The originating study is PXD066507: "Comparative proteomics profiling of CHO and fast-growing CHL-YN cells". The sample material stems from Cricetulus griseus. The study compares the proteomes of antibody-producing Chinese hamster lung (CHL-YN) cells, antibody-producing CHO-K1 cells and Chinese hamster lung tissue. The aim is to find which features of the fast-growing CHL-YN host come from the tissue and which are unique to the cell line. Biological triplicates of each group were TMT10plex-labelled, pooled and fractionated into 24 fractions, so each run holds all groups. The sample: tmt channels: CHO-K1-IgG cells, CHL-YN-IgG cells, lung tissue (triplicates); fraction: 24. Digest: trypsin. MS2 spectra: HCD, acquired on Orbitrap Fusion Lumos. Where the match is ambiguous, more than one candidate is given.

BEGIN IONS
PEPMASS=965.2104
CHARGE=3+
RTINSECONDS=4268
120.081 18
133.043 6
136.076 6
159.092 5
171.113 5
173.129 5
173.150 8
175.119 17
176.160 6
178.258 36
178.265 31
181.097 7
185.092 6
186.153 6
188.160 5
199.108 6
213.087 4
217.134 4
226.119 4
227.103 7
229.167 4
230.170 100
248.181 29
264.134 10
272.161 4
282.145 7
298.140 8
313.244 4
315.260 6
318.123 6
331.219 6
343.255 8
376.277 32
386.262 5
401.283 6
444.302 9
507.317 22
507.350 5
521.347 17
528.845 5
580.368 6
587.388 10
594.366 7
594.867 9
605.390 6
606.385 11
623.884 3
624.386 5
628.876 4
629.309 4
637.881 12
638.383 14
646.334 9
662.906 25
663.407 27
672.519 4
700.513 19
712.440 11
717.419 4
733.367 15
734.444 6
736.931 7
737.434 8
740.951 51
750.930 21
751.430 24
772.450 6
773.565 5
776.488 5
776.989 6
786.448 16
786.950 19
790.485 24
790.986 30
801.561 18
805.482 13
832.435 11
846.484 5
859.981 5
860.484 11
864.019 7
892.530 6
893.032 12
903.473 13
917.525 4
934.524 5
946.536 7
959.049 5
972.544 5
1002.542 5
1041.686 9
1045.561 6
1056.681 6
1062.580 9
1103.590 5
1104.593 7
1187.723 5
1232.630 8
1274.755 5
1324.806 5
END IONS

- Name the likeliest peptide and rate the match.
  (tmt)-TLK(tmt)PGTMSPEAFLQEAQVMK(tmt) [99%]

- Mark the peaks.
  tag ion = 230.170, y1 = 376.277, b10++ isotope = 751.430, y2 = 507.317, b10++ = 750.930, b11++ isotope = 786.950, b3 = 801.561, immonium F = 120.081, b11++ = 786.448, b8++ isotope = 638.383, y5 = 805.482, b8++ = 637.881, y3 = 606.385, b12++ isotope = 860.484, y7 = 1062.580, b2 = 444.302, b7++ isotope = 594.867, int. PEA = 298.140, b7++ = 594.366, b3++ = 401.283, y4 = 734.444, b6 = 1056.681, y7-NH3 = 1045.561, b1 = 331.219, b12++ = 859.981, y6 = 934.524, b6++ = 528.845, b7 = 1187.723, a3 = 773.565, b8 = 1274.755, b8-H2O++ = 628.876, y4-NH3 = 717.419